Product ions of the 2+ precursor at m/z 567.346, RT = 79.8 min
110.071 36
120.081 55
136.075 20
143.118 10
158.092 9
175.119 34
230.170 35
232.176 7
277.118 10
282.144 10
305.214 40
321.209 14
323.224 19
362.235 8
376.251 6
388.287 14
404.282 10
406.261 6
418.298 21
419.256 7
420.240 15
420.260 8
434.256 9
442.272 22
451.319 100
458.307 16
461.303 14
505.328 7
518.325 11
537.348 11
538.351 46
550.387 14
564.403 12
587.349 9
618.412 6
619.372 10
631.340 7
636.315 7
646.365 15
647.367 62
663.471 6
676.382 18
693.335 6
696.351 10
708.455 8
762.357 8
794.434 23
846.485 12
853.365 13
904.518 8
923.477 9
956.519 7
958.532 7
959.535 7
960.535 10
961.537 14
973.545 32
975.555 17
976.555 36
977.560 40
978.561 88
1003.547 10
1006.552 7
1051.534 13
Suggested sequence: (tmtpro)-LEELGIR (85%) or (tmtpro)-LEEIGLR (5%)
I/L variants: identical fragment masses.
Modified residues: a TMTpro tag on the N-terminus
Molecular formula: C44[13C]7H89N11[15N]2O15
Monoisotopic mass: 1132.6777 Da
Precursor neutral mass: 1132.677 Da
Assigned peaks for the first candidate: 175.12: y1; 458.31: y4; 587.35: y5; 418.30: b1; 676.38: b3; 846.49: b5; 158.09: y1-NH3; 305.21: cleaved tag

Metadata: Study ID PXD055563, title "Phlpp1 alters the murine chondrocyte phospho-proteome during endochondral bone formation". organism=Mus musculus. Experimental condition: material: chondrocytes; extract: total protein (unenriched); fraction: 02. Protease: trypsin. What were the spectra measured on? Orbitrap Fusion Lumos.